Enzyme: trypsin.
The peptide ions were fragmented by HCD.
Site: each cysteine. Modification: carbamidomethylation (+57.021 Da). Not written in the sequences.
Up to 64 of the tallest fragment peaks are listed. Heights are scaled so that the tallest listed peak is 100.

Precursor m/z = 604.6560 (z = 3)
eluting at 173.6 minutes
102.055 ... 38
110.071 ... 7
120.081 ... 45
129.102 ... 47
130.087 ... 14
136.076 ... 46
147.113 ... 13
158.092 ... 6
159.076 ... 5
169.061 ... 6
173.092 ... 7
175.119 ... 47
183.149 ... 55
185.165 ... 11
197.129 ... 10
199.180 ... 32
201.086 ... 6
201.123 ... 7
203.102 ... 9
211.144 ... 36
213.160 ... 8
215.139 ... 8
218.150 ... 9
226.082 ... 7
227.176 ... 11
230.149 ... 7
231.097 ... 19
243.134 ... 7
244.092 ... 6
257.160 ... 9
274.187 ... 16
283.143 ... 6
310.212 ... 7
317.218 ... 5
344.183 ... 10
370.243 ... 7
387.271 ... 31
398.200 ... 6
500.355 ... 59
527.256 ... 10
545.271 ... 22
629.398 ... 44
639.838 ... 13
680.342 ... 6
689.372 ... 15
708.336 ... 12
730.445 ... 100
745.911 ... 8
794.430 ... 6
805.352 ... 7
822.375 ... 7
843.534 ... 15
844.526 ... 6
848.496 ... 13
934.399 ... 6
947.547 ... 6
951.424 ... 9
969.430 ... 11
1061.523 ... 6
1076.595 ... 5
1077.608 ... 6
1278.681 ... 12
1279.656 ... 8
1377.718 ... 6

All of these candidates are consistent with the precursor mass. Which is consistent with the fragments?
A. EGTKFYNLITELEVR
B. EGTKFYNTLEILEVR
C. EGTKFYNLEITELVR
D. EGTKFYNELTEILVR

D. Matched b and y ion counts: 2 for A, 3 for B, 4 for C and 8 for D.

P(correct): 99%
Peaks accounted for: 102.055 a1, 120.081 immonium F, 136.076 immonium Y, 158.092 y1-NH3, 159.076 a2, 169.061 b2-H2O, 175.119 y1, 185.165 internal LV-CO, 197.129 internal LT-H2O, 199.180 internal IL-CO, 203.102 internal TE-CO, 213.160 internal LV, 215.139 internal LT, 226.082 internal NE-H2O, 227.176 internal IL, 230.149 internal TK, 231.097 internal TE, 243.134 internal EL, 244.092 internal NE, 257.160 y2-NH3, 274.187 y2, 344.183 internal ELT, 370.243 y3-NH3, 387.271 y3, 398.200 b4-H2O, 500.355 y4, 545.271 b5-H2O, 629.398 y5, 708.336 b6-H2O, 730.445 y6, 822.375 b7-H2O, 843.534 y7, 951.424 b8-H2O, 969.430 b8